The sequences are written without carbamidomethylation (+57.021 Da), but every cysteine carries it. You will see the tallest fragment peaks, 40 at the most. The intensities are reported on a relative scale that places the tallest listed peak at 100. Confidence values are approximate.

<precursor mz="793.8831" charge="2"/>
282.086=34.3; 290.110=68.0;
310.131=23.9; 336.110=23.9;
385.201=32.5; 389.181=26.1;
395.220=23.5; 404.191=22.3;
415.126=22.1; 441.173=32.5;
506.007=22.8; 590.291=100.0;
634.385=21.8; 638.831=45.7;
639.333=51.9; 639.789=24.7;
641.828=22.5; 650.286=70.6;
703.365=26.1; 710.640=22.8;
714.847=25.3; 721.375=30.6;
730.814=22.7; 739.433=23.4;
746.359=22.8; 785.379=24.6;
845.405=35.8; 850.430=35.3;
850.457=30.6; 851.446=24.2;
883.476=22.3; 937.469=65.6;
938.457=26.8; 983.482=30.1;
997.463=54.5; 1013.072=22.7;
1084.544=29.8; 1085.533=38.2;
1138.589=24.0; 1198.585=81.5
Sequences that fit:
1. TGMVNFSFLNTMKP (0.90)
Theoretical neutral mass: 1585.7633 Da
Precursor error: -7.3 ppm
Cleavages seen: 8 of 13
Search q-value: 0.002
Neutral mass: 1585.752 Da
Order taken from the database: T1-G2, N10-P14
Labelled peaks:
290.110	b_3
389.181	b_4
590.291	y_5
650.286	b_6
703.365	y_6
714.847	y_12++
785.379	parent-NH3++
850.457	y_7
937.469	y_8
997.463	b_9
1084.544	y_9
1198.585	y_10

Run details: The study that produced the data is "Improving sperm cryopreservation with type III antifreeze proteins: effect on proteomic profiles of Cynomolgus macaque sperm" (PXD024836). Recorded for this sample: organism: Macaca fascicularis; material: sperm. The sample was digested using trypsin. Acquired on timsTOF Pro.